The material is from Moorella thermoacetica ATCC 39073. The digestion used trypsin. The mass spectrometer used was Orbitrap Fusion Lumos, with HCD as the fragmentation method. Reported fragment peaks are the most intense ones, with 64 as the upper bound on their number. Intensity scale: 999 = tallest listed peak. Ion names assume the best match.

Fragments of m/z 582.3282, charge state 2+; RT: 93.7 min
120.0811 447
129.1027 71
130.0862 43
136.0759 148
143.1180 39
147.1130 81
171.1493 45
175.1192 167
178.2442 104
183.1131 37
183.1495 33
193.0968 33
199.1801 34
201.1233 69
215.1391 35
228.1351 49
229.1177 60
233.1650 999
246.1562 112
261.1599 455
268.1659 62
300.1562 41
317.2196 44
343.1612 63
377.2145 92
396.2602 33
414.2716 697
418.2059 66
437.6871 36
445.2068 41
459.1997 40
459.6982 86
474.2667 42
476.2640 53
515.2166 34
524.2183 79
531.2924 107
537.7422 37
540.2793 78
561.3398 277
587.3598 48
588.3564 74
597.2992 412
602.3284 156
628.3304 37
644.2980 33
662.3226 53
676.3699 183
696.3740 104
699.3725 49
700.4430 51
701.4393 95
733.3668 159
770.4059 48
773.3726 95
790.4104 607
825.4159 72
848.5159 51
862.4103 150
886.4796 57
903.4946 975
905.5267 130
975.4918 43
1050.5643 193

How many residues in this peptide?
Its length is 10 residues.

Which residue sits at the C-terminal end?
Lysine (K)

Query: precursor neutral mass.
1162.642 Da, the result of (m/z minus 1.00728) times 2.

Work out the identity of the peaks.
y(1) 147.1130
y(3) 317.2196
y(4) 414.2716
y(5) 561.3398
y(6) 676.3699
y(7) 790.4104
y(8) 903.4946
y(9) 1050.5643
b(2) 261.1599
y(1)-H2O 129.1027
y(1)-NH3 130.0862
y(4)-H2O 396.2602
a(2) 233.1650
internal LN 228.1351
internal PGL 268.1659
internal LND 343.1612
imm F 120.0811

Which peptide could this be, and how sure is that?
LFLNDFPGLK
Certainty: confident, 99%